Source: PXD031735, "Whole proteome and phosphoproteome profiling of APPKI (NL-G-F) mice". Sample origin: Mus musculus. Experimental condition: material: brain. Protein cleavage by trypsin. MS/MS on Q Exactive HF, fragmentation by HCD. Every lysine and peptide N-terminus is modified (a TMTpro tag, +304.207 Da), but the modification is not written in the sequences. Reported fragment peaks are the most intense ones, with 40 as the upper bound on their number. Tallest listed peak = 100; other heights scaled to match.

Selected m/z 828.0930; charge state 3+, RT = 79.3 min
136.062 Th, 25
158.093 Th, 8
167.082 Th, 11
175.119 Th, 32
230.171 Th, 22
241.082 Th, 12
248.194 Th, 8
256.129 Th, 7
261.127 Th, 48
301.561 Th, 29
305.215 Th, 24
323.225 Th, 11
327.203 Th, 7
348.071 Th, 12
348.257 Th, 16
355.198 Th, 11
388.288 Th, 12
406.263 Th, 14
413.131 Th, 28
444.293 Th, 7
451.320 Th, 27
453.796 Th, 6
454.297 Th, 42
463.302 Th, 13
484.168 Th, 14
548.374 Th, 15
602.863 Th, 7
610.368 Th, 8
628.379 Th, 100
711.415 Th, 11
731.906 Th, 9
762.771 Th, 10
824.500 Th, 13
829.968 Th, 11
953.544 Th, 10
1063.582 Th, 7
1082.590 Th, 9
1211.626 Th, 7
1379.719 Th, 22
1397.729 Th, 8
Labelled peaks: [(175.119, "y1+ +R"), (444.293, "y4+ +AVV"), (628.379, "y6+ +PS"), (406.263, "b1+ +T"), (158.093, "y1-NH3+"), (610.368, "y6-H2O+"), (711.415, "y7-H3PO4+"), (824.500, "y8-H3PO4+"), (953.544, "y9-H3PO4+"), (1082.590, "y10-H3PO4+"), (1211.626, "y11-H3PO4+"), (1379.719, "y13-H3PO4+"), (454.297, "b3-H3PO4++"), (602.863, "b6-H3PO4++"), (731.906, "b8-H3PO4++"), (256.129, "internal PSA"), (355.198, "internal PSAV"), (305.215, "tag ion")]
Peptide call: TKS[Phospho]PAEEELT[Phospho]PSAVVR
Estimated confidence: confident, 98%
Could also be: none
Chemical formula: C89[13C]14H176N22[15N]4O39P2
Calculated monoisotopic mass: 2481.2414 Da
Precursor error: +6.3 ppm
Backbone bonds with an ion: 4 of 15
Source protein: Pleckstrin homology domain-containing family A member 6 (Plekha6, Q7TQG1)
Location: 899-914
Organism: Mus musculus
Neutral mass: 2481.257 Da